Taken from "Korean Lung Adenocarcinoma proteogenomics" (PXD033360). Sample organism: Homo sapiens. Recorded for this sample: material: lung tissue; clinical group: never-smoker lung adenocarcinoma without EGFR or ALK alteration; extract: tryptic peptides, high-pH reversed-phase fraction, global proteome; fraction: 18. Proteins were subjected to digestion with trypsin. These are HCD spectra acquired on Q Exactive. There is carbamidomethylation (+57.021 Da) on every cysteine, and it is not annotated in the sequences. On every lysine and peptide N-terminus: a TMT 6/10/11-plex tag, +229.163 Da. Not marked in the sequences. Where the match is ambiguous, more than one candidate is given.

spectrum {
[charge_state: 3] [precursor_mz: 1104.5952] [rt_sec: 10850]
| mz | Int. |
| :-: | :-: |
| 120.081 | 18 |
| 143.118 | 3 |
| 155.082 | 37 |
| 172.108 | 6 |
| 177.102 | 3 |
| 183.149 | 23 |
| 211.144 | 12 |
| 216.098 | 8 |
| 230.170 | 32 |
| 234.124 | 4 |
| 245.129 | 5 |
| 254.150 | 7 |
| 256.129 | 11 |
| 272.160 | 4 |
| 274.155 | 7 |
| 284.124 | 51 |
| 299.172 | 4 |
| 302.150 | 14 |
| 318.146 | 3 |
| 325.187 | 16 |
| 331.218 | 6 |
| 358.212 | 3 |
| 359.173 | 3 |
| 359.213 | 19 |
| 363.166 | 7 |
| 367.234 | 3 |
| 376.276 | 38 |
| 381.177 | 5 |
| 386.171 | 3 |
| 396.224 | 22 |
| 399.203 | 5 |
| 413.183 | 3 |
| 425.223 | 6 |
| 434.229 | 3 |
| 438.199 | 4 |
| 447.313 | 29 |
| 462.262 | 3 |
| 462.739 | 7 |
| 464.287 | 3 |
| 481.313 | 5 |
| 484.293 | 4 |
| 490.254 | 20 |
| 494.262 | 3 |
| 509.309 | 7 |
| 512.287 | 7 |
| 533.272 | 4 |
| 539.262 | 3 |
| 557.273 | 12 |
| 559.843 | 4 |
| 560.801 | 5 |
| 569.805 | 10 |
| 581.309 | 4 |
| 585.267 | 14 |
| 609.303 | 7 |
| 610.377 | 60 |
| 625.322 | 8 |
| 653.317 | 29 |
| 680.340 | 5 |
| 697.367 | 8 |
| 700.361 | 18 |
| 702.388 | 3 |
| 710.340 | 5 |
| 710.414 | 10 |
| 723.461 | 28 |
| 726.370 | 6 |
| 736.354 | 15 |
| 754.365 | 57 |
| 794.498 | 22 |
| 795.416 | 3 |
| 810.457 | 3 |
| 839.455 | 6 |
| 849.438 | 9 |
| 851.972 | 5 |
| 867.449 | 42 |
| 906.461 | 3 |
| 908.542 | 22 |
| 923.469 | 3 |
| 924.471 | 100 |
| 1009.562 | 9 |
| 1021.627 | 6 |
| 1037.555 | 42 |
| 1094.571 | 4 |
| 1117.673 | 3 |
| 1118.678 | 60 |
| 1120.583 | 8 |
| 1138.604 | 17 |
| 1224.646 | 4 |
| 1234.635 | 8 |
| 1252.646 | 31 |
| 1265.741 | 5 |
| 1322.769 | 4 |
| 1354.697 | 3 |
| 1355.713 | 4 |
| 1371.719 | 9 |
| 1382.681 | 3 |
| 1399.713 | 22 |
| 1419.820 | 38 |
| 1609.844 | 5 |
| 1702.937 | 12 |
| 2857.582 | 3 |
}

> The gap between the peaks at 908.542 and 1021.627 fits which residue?
It works out to 113.085, which fits leucine or isoleucine (L/I) (residue mass 113.084).

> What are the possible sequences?
1) EMYTLGITNFPIPGEPGFPLNAIYAK (0.99)

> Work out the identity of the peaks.
* 376.276 = y1
* 447.313 = y2
* 610.377 = y3
* 723.461 = y4
* 794.498 = y5
* 908.542 = y6
* 1021.627 = y7
* 1118.678 = y8
* 559.843 = y8^2
* 1265.741 = y9
* 1322.769 = y10
* 1419.820 = y11
* 710.414 = y11^2
* 1702.937 = y14
* 851.972 = y14^2
* 359.213 = b1
* 490.254 = b2
* 653.317 = b3
* 754.365 = b4
* 867.449 = b5
* 924.471 = b6
* 1037.555 = b7
* 1138.604 = b8
* 1252.646 = b9
* 1399.713 = b10
* 1609.844 = b12
* 736.354 = b4-18
* 849.438 = b5-18
* 906.461 = b6-18
* 1120.583 = b8-18
* 1234.635 = b9-18
* 1382.681 = b10-17
* 331.218 = a1
* 462.262 = a2
* 625.322 = a3
* 726.370 = a4
* 839.455 = a5
* 1009.562 = a7
* 1224.646 = a9
* 1371.719 = a10
* 155.082 = int PG
* 183.149 = int PI-28
* 211.144 = int PI
* 216.098 = int TN
* 245.129 = int FP
* 254.150 = int TLG-18
* 272.160 = int TLG
* 284.124 = int PGE
* 299.172 = int LNA
* 302.150 = int PGF
* 325.187 = int PLN
* 358.212 = int FPI
* 359.173 = int NFP
* 363.166 = int TNF
* 381.177 = int PGEP
* 396.224 = int PLNA
* 399.203 = int PGFP
* 438.199 = int PGEPG
* 494.262 = int PIPGE
* 509.309 = int PLNAI
* 512.287 = int PGFPL
* 585.267 = int PGEPGF
* 120.081 = imm F
* 230.170 = cleaved tag

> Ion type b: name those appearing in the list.
b1, b2, b3, b4, b5, b6, b7, b8, b9, b10 and b12.

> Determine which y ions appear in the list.
y1, y2, y3, y4, y5, y6, y7, y8, y9, y10, y11 and y14.

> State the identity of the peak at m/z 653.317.
The ion observed at m/z 653.317 is b3. It represents the first 3 residues (EMY), charge 1+.

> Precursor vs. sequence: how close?
Theoretical m/z = 1104.5979, thus error = -2.4 ppm.